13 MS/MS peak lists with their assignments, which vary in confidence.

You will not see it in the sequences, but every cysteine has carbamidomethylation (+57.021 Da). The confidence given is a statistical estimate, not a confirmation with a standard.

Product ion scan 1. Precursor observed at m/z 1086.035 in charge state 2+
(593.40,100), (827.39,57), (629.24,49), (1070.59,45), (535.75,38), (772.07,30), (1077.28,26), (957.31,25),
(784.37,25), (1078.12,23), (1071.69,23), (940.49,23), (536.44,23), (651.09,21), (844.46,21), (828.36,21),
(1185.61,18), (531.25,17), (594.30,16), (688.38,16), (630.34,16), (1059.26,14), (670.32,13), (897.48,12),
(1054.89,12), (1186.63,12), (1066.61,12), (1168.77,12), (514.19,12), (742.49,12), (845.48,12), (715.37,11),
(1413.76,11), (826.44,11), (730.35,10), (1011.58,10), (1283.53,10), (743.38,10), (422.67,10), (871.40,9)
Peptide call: (-17.03)-QFIQELEDDILPSEAERR 90%
Elemental formula: C94H147N25O34
Explained intensity: 71%
Bonds covered: 7 of 17
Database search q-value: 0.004
Precursor neutral mass: 2170.055 Da
Fragment matches: [(514.19, "y4-NH3"), (531.25, "y4"), (535.75, "y9++"), (593.40, "y10++"), (629.24, "b5"), (630.34, "b5 iso1"), (651.09, "y11++"), (715.37, "y12++"), (730.35, "y6-NH3"), (742.49, "b6"), (772.07, "y13++"), (826.44, "y7-H2O"), (827.39, "y7-NH3 or y14-H2O++"), (844.46, "y7"), (845.48, "y7 iso1"), (871.40, "b7"), (940.49, "y8-NH3"), (957.31, "y16++ or y8"), (1070.59, "y9"), (1071.69, "y9 iso1"), (1077.28, "prec-H2O++"), (1185.61, "y10"), (1186.63, "y10 iso1")]

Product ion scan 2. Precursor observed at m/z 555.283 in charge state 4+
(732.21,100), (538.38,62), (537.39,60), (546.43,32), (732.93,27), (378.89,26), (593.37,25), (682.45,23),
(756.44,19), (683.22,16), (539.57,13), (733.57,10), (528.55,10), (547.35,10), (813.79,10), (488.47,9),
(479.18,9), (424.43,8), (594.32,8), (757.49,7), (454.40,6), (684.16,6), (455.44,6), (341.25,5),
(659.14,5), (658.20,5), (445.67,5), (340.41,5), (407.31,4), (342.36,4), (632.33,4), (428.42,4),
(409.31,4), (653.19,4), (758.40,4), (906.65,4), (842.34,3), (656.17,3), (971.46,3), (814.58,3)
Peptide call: DFHIGWFIHPLVYGEYPK 80% / something unlisted 20%
Precursor neutral mass: 2217.103 Da
Fragment matches: [(378.89, "b6++ or y6++"), (407.31, "y3"), (428.42, "y7++"), (488.47, "y12+++ or b12+++"), (593.37, "y5"), (594.32, "y5 iso1"), (682.45, "b11++"), (732.21, "y12++ or b12++"), (756.44, "y6 or b6"), (813.79, "b13++"), (906.65, "b15++")]

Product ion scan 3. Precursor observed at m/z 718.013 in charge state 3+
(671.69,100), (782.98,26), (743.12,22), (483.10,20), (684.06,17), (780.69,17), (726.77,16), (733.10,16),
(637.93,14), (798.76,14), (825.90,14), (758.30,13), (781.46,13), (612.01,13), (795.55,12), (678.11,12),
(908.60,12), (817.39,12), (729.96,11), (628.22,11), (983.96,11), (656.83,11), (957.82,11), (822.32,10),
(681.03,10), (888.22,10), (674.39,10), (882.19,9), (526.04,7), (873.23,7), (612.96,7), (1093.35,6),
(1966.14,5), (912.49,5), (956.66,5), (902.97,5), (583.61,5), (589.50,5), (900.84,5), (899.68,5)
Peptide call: (-17.03)-QELMDAADASGLSHVSIAPEK 40% / something unlisted 60%
Precursor neutral mass: 2151.017 Da
Fragment matches: [(628.22, "b13-H2O++ or b13-NH3++"), (671.69, "b6"), (681.03, "y20+++"), (798.76, "b16++"), (825.90, "y17-NH3++ or y17-H2O++"), (956.66, "y19++")]

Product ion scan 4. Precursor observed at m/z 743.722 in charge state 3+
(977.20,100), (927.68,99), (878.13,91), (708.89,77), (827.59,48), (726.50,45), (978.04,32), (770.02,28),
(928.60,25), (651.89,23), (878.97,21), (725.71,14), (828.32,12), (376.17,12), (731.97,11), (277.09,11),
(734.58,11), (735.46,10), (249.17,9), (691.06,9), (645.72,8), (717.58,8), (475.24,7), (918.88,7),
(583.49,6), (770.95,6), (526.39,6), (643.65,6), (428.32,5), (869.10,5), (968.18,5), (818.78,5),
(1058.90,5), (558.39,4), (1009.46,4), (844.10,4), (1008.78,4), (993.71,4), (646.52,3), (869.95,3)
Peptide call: IYVVTDSGNDNPVSPKPGTLR 99%
Elemental formula: C97H157N27O33
Explained intensity: 64%
Bonds covered: 8 of 20
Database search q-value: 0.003
Precursor neutral mass: 2228.144 Da
Fragment matches: [(249.17, "a2"), (277.09, "b2"), (376.17, "b3"), (475.24, "b4"), (558.39, "b5-H2O"), (583.49, "y11++"), (645.72, "y19-H2O+++"), (651.89, "y19+++"), (726.50, "y14++"), (770.02, "y15++"), (827.59, "y16++"), (844.10, "b16++"), (869.10, "y17-H2O++"), (878.13, "y17++"), (927.68, "y18++"), (968.18, "y19-H2O++"), (977.20, "y19++")]

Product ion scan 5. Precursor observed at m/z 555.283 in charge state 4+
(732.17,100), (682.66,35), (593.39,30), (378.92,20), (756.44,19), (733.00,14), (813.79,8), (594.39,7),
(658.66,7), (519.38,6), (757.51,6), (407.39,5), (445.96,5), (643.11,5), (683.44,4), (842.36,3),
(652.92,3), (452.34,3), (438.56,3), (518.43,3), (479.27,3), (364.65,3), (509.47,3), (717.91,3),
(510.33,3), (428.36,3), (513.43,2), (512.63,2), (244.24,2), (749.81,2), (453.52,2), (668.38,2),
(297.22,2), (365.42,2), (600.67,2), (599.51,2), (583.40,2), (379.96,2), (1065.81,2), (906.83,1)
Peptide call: DFHIGWFIHPLVYGEYPK 98%
Elemental formula: C111H148N24O25
Explained intensity: 76%
Bonds covered: 6 of 17
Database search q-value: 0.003
Precursor neutral mass: 2217.103 Da
Fragment matches: [(244.24, "y2"), (297.22, "y5++"), (378.92, "b6++ or y6++"), (407.39, "y3"), (428.36, "y7++"), (452.34, "b7++"), (513.43, "b4"), (518.43, "y4-H2O"), (519.38, "y4-NH3"), (593.39, "y5"), (594.39, "y5 iso1"), (658.66, "y11++"), (682.66, "b11++"), (732.17, "y12++ or b12++"), (756.44, "y6 or b6"), (813.79, "b13++")]

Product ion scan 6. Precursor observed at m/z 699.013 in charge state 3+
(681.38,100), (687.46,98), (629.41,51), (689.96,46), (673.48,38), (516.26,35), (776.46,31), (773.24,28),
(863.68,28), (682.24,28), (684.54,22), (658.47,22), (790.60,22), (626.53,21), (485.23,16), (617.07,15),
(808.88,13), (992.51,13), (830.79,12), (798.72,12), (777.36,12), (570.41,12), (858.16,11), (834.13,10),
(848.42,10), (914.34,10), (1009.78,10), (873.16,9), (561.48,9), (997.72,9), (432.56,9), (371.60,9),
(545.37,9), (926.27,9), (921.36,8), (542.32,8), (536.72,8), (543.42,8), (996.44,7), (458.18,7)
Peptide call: KPSGDGSSSKTSLSTVDSQAR 90%
Elemental formula: C83H143N27O36
Explained intensity: 23%
Bonds covered: 5 of 20
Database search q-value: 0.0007
Precursor neutral mass: 2094.017 Da
Fragment matches: [(432.56, "y8++"), (485.23, "b5"), (542.32, "b6"), (617.07, "b13++"), (629.41, "b7"), (658.47, "y6-NH3"), (776.46, "y7"), (777.36, "y7 iso1"), (863.68, "y17++ or y8")]

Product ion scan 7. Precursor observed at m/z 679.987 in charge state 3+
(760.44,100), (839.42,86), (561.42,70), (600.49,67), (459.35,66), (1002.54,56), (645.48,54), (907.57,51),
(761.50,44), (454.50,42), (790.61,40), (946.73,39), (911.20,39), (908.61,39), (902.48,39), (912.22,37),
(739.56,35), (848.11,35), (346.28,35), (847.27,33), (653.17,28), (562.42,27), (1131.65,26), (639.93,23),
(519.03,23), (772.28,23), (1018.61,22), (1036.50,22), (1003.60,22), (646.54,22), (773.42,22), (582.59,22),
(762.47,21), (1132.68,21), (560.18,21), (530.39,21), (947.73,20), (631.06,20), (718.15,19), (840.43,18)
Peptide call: KTAFIDYYEM(+15.99)DDALQAK 99%
Elemental formula: C91H136N20O31S
Explained intensity: 76%
Bonds covered: 11 of 16
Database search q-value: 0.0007
Precursor neutral mass: 2036.939 Da
Fragment matches: [(346.28, "y3"), (454.50, "y8++"), (459.35, "y4"), (519.03, "y9++"), (530.39, "y5"), (561.42, "b5"), (562.42, "b5 iso1"), (600.49, "y10++"), (631.06, "b10-H2O++"), (639.93, "b10++"), (645.48, "y6"), (646.54, "y6 iso1"), (739.56, "y12++"), (760.44, "y7"), (761.50, "y7 iso1"), (790.61, "b13++"), (839.42, "b7"), (840.43, "b7 iso1"), (847.27, "b14++"), (907.57, "y8"), (911.20, "b15++"), (946.73, "b16++"), (1002.54, "b8"), (1003.60, "b8 iso1"), (1036.50, "y9"), (1131.65, "b9"), (1132.68, "b9 iso1")]

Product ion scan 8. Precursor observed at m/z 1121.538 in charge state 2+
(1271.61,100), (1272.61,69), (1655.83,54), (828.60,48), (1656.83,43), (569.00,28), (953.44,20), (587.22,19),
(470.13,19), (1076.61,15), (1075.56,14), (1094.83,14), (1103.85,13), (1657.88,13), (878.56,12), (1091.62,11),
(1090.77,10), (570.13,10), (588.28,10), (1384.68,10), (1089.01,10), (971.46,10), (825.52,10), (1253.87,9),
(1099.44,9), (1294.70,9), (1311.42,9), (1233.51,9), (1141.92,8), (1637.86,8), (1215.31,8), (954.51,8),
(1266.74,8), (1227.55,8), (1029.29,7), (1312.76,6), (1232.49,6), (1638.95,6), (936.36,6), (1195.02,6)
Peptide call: (-17.03)-QMSGTVPSSIPVSYGSFQGTTK 90%
Elemental formula: C98H152N24O34S
Explained intensity: 62%
Bonds covered: 5 of 21
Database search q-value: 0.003
Precursor neutral mass: 2241.061 Da
Fragment matches: [(470.13, "b5-H2O"), (587.22, "b6"), (825.52, "y8"), (828.60, "y16++"), (953.44, "b10-H2O"), (971.46, "b10"), (1075.56, "y10"), (1271.61, "y12"), (1272.61, "y12 iso1"), (1384.68, "y13"), (1637.86, "y16-H2O"), (1638.95, "y16-H2O iso1"), (1655.83, "y16"), (1656.83, "y16 iso1")]

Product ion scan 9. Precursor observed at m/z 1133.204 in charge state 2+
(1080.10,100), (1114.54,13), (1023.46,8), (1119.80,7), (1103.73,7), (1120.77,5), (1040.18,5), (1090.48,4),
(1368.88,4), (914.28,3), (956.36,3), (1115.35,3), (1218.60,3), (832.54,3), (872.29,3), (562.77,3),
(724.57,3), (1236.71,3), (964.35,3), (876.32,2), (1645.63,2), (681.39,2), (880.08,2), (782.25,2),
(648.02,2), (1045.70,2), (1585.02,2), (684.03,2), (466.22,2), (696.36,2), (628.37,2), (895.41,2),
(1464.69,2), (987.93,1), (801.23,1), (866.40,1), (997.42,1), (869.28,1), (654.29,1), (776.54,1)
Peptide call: no peptide assigned
Precursor neutral mass: 2264.393 Da

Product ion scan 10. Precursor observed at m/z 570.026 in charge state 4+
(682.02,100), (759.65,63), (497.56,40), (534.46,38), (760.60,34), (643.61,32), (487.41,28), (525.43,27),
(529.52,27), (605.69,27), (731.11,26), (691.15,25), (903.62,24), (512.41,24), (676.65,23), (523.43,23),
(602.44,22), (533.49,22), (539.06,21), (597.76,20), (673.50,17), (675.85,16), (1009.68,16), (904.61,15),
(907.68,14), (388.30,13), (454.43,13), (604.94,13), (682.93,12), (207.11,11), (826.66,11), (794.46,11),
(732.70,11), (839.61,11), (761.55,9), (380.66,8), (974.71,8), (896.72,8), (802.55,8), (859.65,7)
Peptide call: SFDDGNRDRPYGHCLVAGLK 95%
Elemental formula: C97H149N31O31S
Explained intensity: 39%
Bonds covered: 9 of 19
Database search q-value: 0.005
Precursor neutral mass: 2276.075 Da
Fragment matches: [(207.11, "a2"), (388.30, "y4"), (454.43, "b8++"), (487.41, "y5"), (643.61, "y17+++"), (682.02, "y18+++ or b12-H2O++"), (691.15, "b12++"), (731.11, "y19+++"), (759.65, "b13++"), (839.61, "b14++"), (1009.68, "b18++")]

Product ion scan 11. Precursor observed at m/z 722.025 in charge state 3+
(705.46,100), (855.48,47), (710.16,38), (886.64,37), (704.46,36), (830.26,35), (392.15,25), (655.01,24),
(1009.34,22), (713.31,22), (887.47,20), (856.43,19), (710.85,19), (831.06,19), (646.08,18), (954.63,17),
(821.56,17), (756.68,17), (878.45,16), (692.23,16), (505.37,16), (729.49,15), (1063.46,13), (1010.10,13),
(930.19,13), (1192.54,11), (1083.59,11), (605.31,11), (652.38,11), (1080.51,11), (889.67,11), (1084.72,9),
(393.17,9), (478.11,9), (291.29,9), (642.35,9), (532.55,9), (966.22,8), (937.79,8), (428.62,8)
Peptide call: no confident match
Precursor neutral mass: 2163.053 Da

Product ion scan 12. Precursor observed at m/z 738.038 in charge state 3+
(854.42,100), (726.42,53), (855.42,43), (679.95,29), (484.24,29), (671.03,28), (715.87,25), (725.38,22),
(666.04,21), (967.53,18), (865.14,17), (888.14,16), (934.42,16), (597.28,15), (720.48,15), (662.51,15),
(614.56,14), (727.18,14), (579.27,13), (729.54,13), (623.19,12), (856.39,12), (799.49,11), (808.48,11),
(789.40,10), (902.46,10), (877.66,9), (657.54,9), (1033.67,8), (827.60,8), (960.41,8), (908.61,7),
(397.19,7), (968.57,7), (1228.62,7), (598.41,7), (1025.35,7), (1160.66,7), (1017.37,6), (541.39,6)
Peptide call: SKELTTEIDNNIEQISSYK 99%
Elemental formula: C94H154N24O37
Explained intensity: 64%
Bonds covered: 12 of 18
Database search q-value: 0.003
Precursor neutral mass: 2211.092 Da
Fragment matches: [(397.19, "y3"), (484.24, "y4"), (579.27, "y5-H2O"), (597.28, "y5"), (623.19, "b11++"), (671.03, "b12-H2O++"), (679.95, "b12++"), (725.38, "y6"), (789.40, "b7"), (799.49, "b14-H2O++"), (808.48, "b14++"), (827.60, "y14++"), (854.42, "y7"), (855.42, "y7 iso1"), (865.14, "b15++"), (902.46, "b8"), (908.61, "b16++"), (934.42, "y16++"), (967.53, "y8"), (968.57, "y8 iso1"), (1017.37, "b9"), (1033.67, "b18++"), (1228.62, "b11-NH3")]

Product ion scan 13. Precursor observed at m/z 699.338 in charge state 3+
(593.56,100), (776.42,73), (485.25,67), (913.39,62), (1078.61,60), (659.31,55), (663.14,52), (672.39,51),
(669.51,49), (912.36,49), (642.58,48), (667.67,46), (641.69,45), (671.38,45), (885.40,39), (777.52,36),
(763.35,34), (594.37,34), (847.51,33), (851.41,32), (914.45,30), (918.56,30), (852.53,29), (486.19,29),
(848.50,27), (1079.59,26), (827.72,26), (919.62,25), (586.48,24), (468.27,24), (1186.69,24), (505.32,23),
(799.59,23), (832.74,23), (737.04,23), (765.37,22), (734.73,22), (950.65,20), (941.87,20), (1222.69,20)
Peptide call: unknown
Precursor neutral mass: 2094.992 Da

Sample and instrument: This sample is of Arabidopsis thaliana origin. Digestion protease: trypsin. Spectra from LTQ Orbitrap Velos. Fragment tolerance: 0.5 m/z.